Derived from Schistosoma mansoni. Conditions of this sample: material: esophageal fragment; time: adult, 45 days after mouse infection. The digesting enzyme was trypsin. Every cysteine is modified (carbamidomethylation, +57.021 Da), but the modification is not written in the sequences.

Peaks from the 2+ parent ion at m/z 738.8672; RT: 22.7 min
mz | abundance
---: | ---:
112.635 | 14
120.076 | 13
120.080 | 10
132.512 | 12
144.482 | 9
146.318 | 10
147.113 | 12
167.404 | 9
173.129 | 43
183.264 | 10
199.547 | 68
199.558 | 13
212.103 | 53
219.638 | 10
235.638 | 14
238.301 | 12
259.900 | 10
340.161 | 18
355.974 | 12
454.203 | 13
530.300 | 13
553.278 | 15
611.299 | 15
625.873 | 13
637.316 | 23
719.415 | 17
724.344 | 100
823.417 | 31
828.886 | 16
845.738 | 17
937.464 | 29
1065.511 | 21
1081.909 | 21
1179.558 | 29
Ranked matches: {"SLPNQNVSTTNSSK": "99%"}
PTMs: none
Calculated monoisotopic mass: 1475.7216 Da
Intensity explained: 44%
Measured neutral mass: 1475.720 Da
Order taken from the database: S1-P3, T9-S13
Annotation: 147.11: y1, 637.32: y6, 724.34: y7, 823.42: y8, 937.46: y9, 1065.51: y10, 1179.56: y11, 173.13: a2, 340.16: int PNQ, 454.20: int PNQN